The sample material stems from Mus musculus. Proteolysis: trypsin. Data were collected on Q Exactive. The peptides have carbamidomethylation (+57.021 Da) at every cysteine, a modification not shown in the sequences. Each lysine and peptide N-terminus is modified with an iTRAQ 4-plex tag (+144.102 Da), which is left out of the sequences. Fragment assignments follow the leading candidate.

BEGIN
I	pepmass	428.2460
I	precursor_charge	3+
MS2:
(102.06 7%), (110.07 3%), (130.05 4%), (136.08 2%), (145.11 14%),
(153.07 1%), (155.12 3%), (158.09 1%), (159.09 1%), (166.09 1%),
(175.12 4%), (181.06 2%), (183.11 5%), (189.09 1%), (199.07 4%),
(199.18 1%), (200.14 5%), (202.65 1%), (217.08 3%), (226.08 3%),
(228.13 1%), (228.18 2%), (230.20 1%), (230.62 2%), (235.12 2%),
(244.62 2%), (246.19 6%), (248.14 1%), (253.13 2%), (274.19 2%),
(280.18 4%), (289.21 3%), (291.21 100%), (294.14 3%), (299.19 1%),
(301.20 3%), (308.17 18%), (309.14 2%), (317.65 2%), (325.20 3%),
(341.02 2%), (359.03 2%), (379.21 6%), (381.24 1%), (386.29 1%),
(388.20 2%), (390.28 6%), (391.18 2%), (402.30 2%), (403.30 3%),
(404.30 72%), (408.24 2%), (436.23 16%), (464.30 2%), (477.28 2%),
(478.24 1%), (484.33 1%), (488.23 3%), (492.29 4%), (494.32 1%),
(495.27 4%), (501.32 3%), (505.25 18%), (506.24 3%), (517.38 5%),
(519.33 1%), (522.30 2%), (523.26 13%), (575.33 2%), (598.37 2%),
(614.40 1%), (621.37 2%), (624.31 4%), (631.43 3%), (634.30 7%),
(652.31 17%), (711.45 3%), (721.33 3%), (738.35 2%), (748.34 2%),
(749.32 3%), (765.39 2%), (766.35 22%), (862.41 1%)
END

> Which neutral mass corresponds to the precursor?
The calculation (m/z − 1.00728) × 3 returns 1281.716 Da.

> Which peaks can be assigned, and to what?
- 291.21: y1 +K
- 404.30: y2 +L
- 202.65: y2 2+
- 517.38: y3 +I
- 631.43: y4 +N
- 308.17: b1 +Y
- 436.23: b2 +Q
- 523.26: b3 +S
- 652.31: b4 +E
- 766.35: b5 +N
- 274.19: y1-NH3
- 386.29: y2-H2O
- 614.40: y4-NH3
- 505.25: b3-H2O
- 506.24: b3-NH3
- 634.30: b4-H2O
- 748.34: b5-H2O
- 749.32: b5-NH3
- 862.41: b6-NH3
- 280.18: a1
- 408.24: a2
- 495.27: a3
- 624.31: a4
- 738.35: a5
- 189.09: internal SE-CO
- 199.07: internal SE-H2O
- 200.14: internal NI-CO
- 217.08: internal SE
- 228.13: internal NI
- 102.06: Imm-E
- 136.08: Imm-Y
- 145.11: intact tag

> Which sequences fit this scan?
YQSENILK
Posterior probability: 0.99

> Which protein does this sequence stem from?
Disintegrin and metalloproteinase domain-containing protein 2 (Adam2, Q60718), residues 552 to 559.

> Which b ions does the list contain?
b1, b2, b3, b4 and b5.